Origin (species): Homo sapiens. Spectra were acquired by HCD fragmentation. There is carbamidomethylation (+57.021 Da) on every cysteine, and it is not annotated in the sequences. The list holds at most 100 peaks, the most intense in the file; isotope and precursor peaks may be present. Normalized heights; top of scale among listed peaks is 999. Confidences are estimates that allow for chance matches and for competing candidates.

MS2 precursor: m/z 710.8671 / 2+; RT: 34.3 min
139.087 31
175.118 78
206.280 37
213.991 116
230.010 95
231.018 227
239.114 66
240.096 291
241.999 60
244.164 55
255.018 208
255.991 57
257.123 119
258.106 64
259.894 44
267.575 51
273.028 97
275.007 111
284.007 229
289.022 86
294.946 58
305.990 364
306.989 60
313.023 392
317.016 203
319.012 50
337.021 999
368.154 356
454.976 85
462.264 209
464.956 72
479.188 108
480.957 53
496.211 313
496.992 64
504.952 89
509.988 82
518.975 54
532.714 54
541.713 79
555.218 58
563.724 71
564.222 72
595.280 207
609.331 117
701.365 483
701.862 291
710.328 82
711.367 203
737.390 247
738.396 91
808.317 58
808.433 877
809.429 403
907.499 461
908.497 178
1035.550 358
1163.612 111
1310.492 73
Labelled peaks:
175.118	y1
462.264	y4
609.331	y5
737.390	y6
808.433	y7
907.499	y8
1035.550	y9
1163.612	y10
257.123	b2
239.114	b2-H2O
240.096	b2-NH3
368.154	b3-NH3
496.211	b4-NH3
595.280	b5-NH3
701.365	parent-H2O++
701.862	parent-H2O++ isotope
738.396	y6 isotope
809.429	y7 isotope
908.497	y8 isotope
Putative peptide: QQQQVAQFSTVR at M+1
How sure: 85%
Mods: none
Chemical formula: C60H98N20O20
Monoisotopic mass: 1418.7266 Da
Share of listed intensity explained: 51%
Bond coverage: 8 of 11
Protein: Gem-associated protein 2 (GEMIN2, O14893)
Residues: 103-114
Order not shown by the fragments: S9-V11